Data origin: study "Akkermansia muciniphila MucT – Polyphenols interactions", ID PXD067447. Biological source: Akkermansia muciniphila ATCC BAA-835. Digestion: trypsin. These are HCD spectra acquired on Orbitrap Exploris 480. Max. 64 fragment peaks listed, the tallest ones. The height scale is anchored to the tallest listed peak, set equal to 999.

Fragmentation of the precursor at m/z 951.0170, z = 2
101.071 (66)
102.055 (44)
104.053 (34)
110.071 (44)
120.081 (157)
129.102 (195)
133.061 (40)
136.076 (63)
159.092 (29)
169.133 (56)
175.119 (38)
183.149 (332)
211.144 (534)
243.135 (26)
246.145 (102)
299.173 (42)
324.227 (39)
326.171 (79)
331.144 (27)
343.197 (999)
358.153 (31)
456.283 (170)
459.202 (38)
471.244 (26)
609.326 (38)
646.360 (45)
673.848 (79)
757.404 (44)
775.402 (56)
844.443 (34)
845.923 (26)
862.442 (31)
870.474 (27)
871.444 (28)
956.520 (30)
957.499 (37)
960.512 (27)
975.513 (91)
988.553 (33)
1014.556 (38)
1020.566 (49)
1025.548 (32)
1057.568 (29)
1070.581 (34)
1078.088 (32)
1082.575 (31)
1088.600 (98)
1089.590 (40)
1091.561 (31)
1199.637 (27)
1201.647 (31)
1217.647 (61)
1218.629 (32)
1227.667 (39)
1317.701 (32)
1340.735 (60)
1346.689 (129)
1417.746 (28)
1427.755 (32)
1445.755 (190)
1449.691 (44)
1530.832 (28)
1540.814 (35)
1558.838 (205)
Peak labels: 133.061 y(1), 246.145 y(2), 343.197 y(3), 456.283 y(4), 646.360 b(6), 775.402 b(7), 862.442 b(8), 975.513 b(9), 1088.600 b(10), 1217.647 b(11), 609.326 b(11)++, 1346.689 b(12), 673.848 b(12)++, 1445.755 b(13), 1558.838 b(14), 326.171 y(3)-NH3, 957.499 b(9)-H2O, 1070.581 b(10)-H2O, 1199.637 b(11)-H2O, 1427.755 b(13)-H2O, 1540.814 b(14)-H2O, 183.149 internal LP-CO, 211.144 internal LP, 243.135 internal IE, 324.227 internal LPL, 471.244 internal LEEV, 102.055 imm(E), 120.081 imm(F)
Top candidate: FAKEGIESLLEEVLPLN
Match confidence: confident, 99%
Modifications: none | Calculated mass: 1900.0193 Da | Intensity explained: 71% | Bond coverage: 11 of 16 | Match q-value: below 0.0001 | Protein's organism: Akkermansia muciniphila | Precursor neutral mass: 1900.019 Da